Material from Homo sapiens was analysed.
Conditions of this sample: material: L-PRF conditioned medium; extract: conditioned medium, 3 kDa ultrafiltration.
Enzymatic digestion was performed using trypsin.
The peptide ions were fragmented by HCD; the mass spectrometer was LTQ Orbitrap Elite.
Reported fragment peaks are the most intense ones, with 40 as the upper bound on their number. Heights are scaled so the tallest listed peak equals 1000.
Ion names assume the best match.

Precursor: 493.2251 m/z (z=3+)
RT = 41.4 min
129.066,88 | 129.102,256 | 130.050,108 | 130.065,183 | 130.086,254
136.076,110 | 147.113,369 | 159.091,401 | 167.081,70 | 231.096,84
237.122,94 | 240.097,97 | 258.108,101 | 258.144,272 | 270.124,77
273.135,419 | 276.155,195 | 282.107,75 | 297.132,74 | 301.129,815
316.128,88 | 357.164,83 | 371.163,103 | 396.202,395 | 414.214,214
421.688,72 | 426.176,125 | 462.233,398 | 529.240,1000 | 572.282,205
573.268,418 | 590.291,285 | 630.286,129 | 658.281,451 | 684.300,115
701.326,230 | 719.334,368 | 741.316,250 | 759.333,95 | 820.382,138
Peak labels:
- y1, 147.113
- y2, 276.155
- y3, 462.233
- y4, 590.291
- y5, 719.334
- y6, 820.382
- b2, 301.129
- b3, 414.214
- b4, 529.240
- b5, 658.281
- b6, 759.333
- y1-H2O, 129.102
- y1-NH3, 130.086
- y2-H2O, 258.144
- y4-H2O, 572.282
- y4-NH3, 573.268
- y5-H2O, 701.326
- b3-H2O, 396.202
- b6-H2O, 741.316
- b6-H2O(2+), 371.163
- a2, 273.135
- a5, 630.286
- internal ET, 231.096
- internal EQ-H2O, 240.097
- internal EQ, 258.108
- internal WE, 316.128
- immonium Y, 136.076
- immonium W, 159.091
Possible identities:
* HYLDETEQWEK	0.99
Modified residues: none
Calculated monoisotopic mass: 1476.6521 Da
Matched intensity: 87%
Protein: Complement C3 (C3, P01024)
Protein positions: 1026-1036
Protein's organism: Homo sapiens
Observed mass: 1476.653 Da
Residues the ladder does not order: H1-Y2